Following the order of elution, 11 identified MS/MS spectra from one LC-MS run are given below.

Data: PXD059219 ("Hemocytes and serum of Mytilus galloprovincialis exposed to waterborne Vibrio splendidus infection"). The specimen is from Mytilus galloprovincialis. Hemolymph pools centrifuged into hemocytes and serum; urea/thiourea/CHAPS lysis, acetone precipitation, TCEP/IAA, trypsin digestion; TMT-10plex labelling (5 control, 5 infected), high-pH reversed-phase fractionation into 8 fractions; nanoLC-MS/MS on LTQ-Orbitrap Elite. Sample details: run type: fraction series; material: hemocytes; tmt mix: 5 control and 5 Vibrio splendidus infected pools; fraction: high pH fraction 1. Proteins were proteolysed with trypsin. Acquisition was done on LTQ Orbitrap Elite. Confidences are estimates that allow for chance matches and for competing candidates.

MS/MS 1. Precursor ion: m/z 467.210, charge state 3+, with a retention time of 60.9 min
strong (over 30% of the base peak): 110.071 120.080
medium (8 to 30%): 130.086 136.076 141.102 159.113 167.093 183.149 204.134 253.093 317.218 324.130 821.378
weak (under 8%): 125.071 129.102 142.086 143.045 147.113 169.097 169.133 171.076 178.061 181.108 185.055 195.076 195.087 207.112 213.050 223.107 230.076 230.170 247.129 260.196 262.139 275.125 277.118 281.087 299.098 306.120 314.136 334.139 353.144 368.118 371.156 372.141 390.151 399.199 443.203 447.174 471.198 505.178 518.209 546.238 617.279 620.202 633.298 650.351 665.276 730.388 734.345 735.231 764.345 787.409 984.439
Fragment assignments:
- 147.11: y1 +K
- 262.14: y2 +D
- 399.20: y3 +H
- 633.30: y5 +SF
- 734.35: y6 +T
- 821.38: y7 +S
- 984.44: y8 +Y
- 230.08: b2 +DN
- 129.10: y1-H2O
- 130.09: y1-NH3
- 213.05: b2-NH3
- 299.10: b3-H2O
- 253.09: int. HD
- 110.07: immonium H
- 120.08: immonium F
- 136.08: immonium Y
Possible peptides:
* DNSVYSTSFHDK: 0.99
Mods: none | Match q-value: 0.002

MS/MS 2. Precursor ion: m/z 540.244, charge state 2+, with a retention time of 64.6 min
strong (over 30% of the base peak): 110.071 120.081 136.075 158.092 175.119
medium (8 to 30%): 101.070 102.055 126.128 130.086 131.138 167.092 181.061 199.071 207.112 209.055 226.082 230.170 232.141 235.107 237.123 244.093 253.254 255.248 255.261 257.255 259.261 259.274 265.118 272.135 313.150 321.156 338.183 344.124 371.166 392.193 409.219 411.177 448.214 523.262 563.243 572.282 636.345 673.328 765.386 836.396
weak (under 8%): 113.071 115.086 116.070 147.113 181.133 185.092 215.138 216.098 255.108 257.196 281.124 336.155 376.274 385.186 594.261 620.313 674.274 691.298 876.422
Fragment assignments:
- 175.12: y1 +R
- 338.18: y2 +Y
- 409.22: y3 +A
- 572.28: y4 +Y
- 673.33: y5 +T
- 836.40: y6 +Y
- 244.09: b2 +EN
- 158.09: y1-NH3
- 321.16: y2-NH3
- 392.19: y3-NH3
- 226.08: b2-H2O
- 102.06: a1
- 216.10: a2
- 336.16: int. TYA
- 136.08: immonium Y
Possible peptides:
* ENYTYAYR: 0.99
Mods: none | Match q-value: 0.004

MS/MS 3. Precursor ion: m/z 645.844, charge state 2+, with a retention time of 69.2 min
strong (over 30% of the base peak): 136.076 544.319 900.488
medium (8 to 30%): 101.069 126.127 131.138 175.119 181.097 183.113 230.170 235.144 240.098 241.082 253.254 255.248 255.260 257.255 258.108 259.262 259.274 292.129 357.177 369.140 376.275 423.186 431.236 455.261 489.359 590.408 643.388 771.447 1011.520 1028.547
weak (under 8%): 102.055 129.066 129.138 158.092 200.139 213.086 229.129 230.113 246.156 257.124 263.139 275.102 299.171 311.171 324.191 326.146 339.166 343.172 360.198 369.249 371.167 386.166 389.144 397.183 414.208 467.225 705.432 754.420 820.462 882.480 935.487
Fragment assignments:
- 175.12: y1 +R
- 246.16: y2 +A
- 360.20: y3 +N
- 431.24: y4 +A
- 544.32: y5 +I
- 643.39: y6 +V
- 771.45: y7 +Q
- 900.49: y8 +E
- 1028.55: y9 +Q
- 263.14: b2 +VY
- 158.09: y1-NH3
- 229.13: y2-NH3
- 343.17: y3-NH3
- 414.21: y4-NH3
- 754.42: y7-NH3
- 882.48: y8-H2O
- 1011.52: y9-NH3
- 235.14: a2
- 230.11: int. QE-CO
- 240.10: int. QE-H2O
- 257.12: int. ANA
- 258.11: int. QE
- 292.13: int. YQ
- 299.17: int. IAN
- 339.17: int. EQV-H2O
- 357.18: int. EQV
- 386.17: int. QEQ
- 102.06: immonium E
- 136.08: immonium Y
Possible peptides:
* VYQEQVIANAR: 0.99
Mods: none | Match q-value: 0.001

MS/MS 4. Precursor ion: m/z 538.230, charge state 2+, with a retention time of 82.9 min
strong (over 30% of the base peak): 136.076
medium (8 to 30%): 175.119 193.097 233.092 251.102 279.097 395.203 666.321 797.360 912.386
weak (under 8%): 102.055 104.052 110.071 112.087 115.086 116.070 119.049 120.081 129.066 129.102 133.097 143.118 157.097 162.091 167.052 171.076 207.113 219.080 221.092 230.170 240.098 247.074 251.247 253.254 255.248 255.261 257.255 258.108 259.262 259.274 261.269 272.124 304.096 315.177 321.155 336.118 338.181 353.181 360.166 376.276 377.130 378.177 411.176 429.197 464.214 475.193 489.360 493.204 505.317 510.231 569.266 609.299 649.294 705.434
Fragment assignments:
- 175.12: y1 +R
- 338.18: y2 +Y
- 395.20: y3 +G
- 510.23: y4 +D
- 609.30: y5 +V
- 666.32: y6 +G
- 797.36: y7 +M
- 912.39: y8 +D
- 279.10: b2 +YD
- 321.16: y2-NH3
- 378.18: y3-NH3
- 493.20: y4-NH3
- 649.29: y6-NH3
- 251.10: a2
- 129.10: int. GV-CO
- 157.10: int. GV
- 193.10: int. GY-CO
- 219.08: int. DM-CO
- 221.09: int. GY
- 247.07: int. DM
- 272.12: int. GVD
- 304.10: int. DMG
- 336.12: int. DGY
- 104.05: immonium M
- 112.09: immonium R-NH3
- 136.08: immonium Y
Possible peptides:
* YDMGVDGYR: 0.99
Mods: none | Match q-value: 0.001

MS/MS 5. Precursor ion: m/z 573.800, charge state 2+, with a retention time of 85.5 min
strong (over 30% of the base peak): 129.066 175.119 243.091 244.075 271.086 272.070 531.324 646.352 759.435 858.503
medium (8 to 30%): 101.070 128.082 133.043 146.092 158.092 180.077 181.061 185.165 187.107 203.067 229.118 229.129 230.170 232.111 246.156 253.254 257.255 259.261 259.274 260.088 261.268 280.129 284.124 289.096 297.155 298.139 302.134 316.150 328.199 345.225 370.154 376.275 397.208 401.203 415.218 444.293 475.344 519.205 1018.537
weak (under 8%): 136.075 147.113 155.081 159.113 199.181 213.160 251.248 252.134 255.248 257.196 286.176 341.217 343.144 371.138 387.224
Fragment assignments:
- 175.12: y1 +R
- 246.16: y2 +A
- 345.23: y3 +V
- 444.29: y4 +V
- 531.32: y5 +S
- 646.35: y6 +D
- 759.44: y7 +I
- 858.50: y8 +V
- 1018.54: y9 +C[Carbamidomethyl]
- 289.10: b2 +QC[Carbamidomethyl]
- 158.09: y1-NH3
- 229.13: y2-NH3
- 328.20: y3-NH3
- 271.09: b2-H2O
- 272.07: b2-NH3
- 370.15: b3-H2O
- 371.14: b3-NH3
- 101.07: a1
- 159.11: int. SV-CO
- 185.17: int. VI-CO
- 187.11: int. SV
- 203.07: int. DS
- 213.16: int. VI
- 229.12: int. ID
- 284.12: int. DSV-H2O
- 286.18: int. SVV
- 298.14: int. IDS-H2O
- 302.13: int. DSV
- 316.15: int. IDS
- 401.20: int. DSVV
- 415.22: int. VIDS
- 133.04: immonium C(cam)
Possible peptides:
* QC[Carbamidomethyl]VIDSVVAR: 0.99
Mods: carbamidomethylation on C2 | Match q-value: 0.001

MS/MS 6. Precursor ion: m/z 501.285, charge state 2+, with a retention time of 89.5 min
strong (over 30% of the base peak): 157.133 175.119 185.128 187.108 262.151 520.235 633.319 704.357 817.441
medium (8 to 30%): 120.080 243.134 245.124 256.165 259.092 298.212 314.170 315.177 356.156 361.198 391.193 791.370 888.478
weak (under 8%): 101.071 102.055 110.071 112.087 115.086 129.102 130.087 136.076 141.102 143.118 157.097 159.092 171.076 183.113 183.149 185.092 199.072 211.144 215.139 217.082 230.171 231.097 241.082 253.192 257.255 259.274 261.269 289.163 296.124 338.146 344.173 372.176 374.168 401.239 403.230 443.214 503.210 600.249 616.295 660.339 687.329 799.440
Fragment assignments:
- 175.12: y1 +R
- 262.15: y2 +S
- 391.19: y3 +E
- 520.24: y4 +E
- 633.32: y5 +L
- 704.36: y6 +A
- 817.44: y7 +L
- 888.48: y8 +A
- 185.13: b2 +LA
- 298.21: b3 +L
- 245.12: y2-NH3
- 374.17: y3-NH3
- 503.21: y4-NH3
- 616.30: y5-NH3
- 687.33: y6-NH3
- 157.13: a2
- 199.07: int. ES-H2O
- 215.14: int. LE-CO
- 217.08: int. ES
- 231.10: int. EE-CO
- 241.08: int. EE-H2O
- 243.13: int. LE
- 256.17: int. ALA
- 259.09: int. EE
- 314.17: int. ALE
- 372.18: int. LEE
- 443.21: int. ALEE
- 102.06: immonium E
- 112.09: immonium R-NH3
Possible peptides:
* LALALEESR: 0.99
Mods: none | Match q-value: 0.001

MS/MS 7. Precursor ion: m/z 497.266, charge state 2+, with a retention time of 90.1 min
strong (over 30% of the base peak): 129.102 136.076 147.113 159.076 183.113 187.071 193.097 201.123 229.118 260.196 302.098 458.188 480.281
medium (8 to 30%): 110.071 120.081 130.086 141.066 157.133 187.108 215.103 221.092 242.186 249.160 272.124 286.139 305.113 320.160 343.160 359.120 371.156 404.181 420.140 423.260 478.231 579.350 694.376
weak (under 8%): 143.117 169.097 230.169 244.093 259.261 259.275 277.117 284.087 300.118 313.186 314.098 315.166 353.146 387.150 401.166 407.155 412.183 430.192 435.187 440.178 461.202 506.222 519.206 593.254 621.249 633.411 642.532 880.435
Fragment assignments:
- 147.11: y1 +K
- 260.20: y2 +L
- 423.26: y3 +Y
- 480.28: y4 +G
- 579.35: y5 +V
- 694.38: y6 +D
- 880.44: y8 +DA
- 229.12: b2 +LD
- 129.10: y1-H2O
- 130.09: y1-NH3
- 242.19: y2-H2O
- 201.12: a2
- 272.12: int. DVG
- 286.14: int. ADV
- 302.10: int. DAD
- 320.16: int. VGY
- 343.16: int. ADVG
- 401.17: int. DADV
- 435.19: int. DVGY
- 136.08: immonium Y
Possible peptides:
* LDADVGYLK: 0.99
Mods: none | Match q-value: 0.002

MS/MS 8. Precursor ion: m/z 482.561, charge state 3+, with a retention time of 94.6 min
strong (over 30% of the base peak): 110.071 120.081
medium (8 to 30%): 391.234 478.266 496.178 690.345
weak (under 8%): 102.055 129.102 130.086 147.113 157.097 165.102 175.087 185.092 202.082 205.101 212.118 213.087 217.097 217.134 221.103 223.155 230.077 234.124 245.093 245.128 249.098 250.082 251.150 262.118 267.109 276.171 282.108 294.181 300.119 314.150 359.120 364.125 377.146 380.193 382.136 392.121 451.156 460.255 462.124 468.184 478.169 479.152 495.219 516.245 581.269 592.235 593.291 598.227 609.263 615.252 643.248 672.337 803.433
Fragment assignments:
- 147.11: y1 +K
- 294.18: y2 +F
- 391.23: y3 +P
- 478.27: y4 +S
- 593.29: y5 +D
- 690.35: y6 +P
- 803.43: y7 +I
- 262.12: b2 +FN
- 377.15: b3 +D
- 643.25: b5 +EH
- 129.10: y1-H2O
- 130.09: y1-NH3
- 276.17: y2-H2O
- 460.26: y4-H2O
- 672.34: y6-H2O
- 245.09: b2-NH3
- 234.12: a2
- 615.25: a5
- 157.10: int. SP-CO
- 185.09: int. SP
- 202.08: int. ND-CO
- 213.09: int. PD
- 217.13: int. PF-CO
- 223.16: int. HI-CO
- 230.08: int. ND
- 245.13: int. PF
- 249.10: int. EH-H2O
- 251.15: int. HI
- 267.11: int. EH
- 282.11: int. PDS-H2O
- 300.12: int. PDS
- 359.12: int. NDE
- 364.13: int. DEH-H2O
- 380.19: int. EHI
- 382.14: int. DEH
- 495.22: int. DEHI
- 496.18: int. NDEH
- 102.06: immonium E
- 110.07: immonium H
- 120.08: immonium F
Possible peptides:
* FNDEHIPDSPFK: 0.99
Mods: none | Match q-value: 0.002

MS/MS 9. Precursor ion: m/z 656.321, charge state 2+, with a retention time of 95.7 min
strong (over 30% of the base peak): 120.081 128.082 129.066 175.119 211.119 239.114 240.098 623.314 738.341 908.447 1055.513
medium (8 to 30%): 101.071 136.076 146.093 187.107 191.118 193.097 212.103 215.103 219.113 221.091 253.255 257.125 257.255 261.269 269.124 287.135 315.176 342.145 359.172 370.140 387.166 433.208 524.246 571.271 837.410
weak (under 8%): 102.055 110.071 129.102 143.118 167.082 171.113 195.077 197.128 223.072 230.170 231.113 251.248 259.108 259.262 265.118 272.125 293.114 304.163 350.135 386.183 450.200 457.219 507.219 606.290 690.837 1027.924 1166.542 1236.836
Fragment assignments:
- 175.12: y1 +R
- 304.16: y2 +E
- 524.25: y4 +GY
- 623.31: y5 +V
- 738.34: y6 +D
- 837.41: y7 +V
- 908.45: y8 +A
- 1055.51: y9 +F
- 257.13: b2 +QQ
- 287.14: y2-NH3
- 450.20: y3-NH3
- 507.22: y4-NH3
- 606.29: y5-NH3
- 1166.54: y10-NH3
- 239.11: b2-H2O
- 240.10: b2-NH3
- 386.18: b3-H2O
- 387.17: b3-NH3
- 457.22: b4-H2O
- 101.07: a1
- 143.12: int. AV-CO
- 171.11: int. AV
- 187.11: int. VD-CO
- 191.12: int. FA-CO
- 193.10: int. GY-CO
- 215.10: int. VD
- 219.11: int. FA
- 221.09: int. GY
- 265.12: int. YE-CO
- 272.13: int. DVG
- 293.11: int. YE
- 350.14: int. GYE
- 433.21: int. FAVD
- 102.06: immonium E
- 120.08: immonium F
- 136.08: immonium Y
Possible peptides:
* QQFAVDVGYER: 0.99
Mods: none | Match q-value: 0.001

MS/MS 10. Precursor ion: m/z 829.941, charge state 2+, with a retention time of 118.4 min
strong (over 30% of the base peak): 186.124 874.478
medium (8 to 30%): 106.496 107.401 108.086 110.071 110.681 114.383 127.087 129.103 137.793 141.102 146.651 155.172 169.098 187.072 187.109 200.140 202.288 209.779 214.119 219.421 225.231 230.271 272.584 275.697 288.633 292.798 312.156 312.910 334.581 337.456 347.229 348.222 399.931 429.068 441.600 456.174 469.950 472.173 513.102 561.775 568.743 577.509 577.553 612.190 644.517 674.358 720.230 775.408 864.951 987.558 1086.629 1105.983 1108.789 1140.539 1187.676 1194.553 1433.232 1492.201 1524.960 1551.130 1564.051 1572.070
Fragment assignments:
- 674.36: y8
- 775.41: y9 +T
- 874.48: y10 +V
- 987.56: y11 +L
- 1086.63: y12 +V
- 1187.68: y13 +T
- 187.11: a2
Possible peptides:
* DVAGETVLVTGAGSGIGR: 0.90
Mods: none | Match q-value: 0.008

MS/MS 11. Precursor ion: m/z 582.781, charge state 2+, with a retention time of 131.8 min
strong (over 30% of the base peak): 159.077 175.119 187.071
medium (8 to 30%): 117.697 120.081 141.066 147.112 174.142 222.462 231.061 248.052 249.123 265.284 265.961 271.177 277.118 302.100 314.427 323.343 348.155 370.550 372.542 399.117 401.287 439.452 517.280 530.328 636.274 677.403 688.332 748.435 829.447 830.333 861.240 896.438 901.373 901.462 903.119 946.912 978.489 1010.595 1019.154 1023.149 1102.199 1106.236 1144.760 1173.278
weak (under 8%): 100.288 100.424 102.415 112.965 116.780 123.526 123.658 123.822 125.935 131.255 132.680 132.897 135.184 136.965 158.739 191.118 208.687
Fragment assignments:
- 175.12: y1 +R
- 401.29: y3 +LI
- 530.33: y4 +E
- 677.40: y5 +F
- 748.44: y6 +A
- 978.49: y8 +DD
- 187.07: b2 +DA
- 302.10: b3 +D
- 271.18: y2-NH3
- 399.12: b4-H2O
- 159.08: a2
- 348.16: int. AFE
- 120.08: immonium F
Possible peptides:
* DADDAFELIR: 0.99
Mods: none | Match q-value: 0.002